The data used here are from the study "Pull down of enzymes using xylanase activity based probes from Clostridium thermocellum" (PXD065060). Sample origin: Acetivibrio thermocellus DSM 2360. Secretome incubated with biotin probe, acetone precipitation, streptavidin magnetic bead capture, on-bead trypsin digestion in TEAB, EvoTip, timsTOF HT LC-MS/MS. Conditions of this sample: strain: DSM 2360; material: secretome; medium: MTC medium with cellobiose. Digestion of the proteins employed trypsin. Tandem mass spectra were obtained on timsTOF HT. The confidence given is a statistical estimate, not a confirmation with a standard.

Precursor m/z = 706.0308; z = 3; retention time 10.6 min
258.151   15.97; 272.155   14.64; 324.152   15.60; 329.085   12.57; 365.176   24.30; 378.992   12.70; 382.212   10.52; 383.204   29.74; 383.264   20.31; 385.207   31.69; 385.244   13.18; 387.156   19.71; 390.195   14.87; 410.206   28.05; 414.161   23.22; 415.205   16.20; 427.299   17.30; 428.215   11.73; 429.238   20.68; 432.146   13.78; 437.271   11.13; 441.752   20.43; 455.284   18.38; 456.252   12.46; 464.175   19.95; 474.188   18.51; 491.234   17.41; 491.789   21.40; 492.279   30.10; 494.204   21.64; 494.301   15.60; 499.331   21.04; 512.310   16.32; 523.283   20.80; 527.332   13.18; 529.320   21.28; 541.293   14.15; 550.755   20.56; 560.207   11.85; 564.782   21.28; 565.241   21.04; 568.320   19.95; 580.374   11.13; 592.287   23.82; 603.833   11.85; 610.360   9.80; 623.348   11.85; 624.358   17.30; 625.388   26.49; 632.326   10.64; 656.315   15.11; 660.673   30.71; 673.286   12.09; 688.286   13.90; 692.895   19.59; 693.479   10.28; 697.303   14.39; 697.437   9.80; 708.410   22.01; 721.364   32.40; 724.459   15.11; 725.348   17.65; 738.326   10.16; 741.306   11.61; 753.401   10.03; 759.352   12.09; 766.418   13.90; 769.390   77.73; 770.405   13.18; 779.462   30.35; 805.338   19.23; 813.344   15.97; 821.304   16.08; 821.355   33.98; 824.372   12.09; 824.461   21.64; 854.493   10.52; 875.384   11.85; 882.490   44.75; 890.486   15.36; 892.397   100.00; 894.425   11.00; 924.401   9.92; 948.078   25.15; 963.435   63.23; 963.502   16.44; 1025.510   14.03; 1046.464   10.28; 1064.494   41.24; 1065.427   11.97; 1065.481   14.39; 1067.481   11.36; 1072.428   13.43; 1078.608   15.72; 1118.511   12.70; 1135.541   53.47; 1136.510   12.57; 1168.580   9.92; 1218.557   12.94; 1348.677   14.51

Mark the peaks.
390.195 is y3 +NEK, 592.287 is y5 +TT, 821.355 is y7 +DN, 892.397 is y8 +A, 963.435 is y9 +A, 1064.494 is y10 +T, 1135.541 is y11 +A, 428.215 is b4, 541.293 is b5 +I, 882.490 is b8 +VEL, 875.384 is y8-NH3, 1046.464 is y10-H2O, 1118.511 is y11-NH3, 410.206 is b4-H2O, 523.283 is b5-H2O, 623.348 is b6-NH3, 854.493 is a8, 383.264 is internal GIIV, 385.244 is internal LVAT, 455.284 is internal IIVE

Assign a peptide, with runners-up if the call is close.
EQGIIVELVATAADNTTNEK (prob. 0.99)

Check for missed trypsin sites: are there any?
No missed sites.